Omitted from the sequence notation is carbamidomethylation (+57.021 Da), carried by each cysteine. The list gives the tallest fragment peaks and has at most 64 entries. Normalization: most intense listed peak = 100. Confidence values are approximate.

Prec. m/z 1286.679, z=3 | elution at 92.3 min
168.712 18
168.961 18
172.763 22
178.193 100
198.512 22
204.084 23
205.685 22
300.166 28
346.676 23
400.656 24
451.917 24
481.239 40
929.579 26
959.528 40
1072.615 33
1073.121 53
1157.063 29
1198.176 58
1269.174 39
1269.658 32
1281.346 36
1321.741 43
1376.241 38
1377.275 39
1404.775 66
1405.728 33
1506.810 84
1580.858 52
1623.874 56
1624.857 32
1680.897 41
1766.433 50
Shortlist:
#1 GGNVGINSFGFGGSNVHIILRPNTQPPPAPAPHATLPR (0.60)
#2 something unlisted (0.40)
Measured neutral mass: 3857.015 Da
Ions assigned:
481.239 b6-17
959.528 y9
1072.615 y20^2
1073.121 y20^2 iso1
1269.174 b25^2
1321.741 y13
1376.241 y26^2
1404.775 y27^2
1405.728 b28-18^2
1506.810 y29^2
1623.874 y31^2
1680.897 y32^2

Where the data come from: Organism of origin: Homo sapiens. RPE pellets freeze/thawed, differential centrifugation to organelle-enriched fraction; surfactant cocktail extraction, precipitation, on-pellet tryptic digestion; nano-LC (65 cm C18, 180 min) Orbitrap Fusion Lumos DDA, HCD, 240k MS1 (IonStar label-free). Experimental condition: material: retinal pigment epithelium, organelle-enriched fraction; clinical group: early AMD (Minnesota Grading System stage 2). The enzyme used for digestion was trypsin. The measurements were made on Orbitrap Fusion Lumos.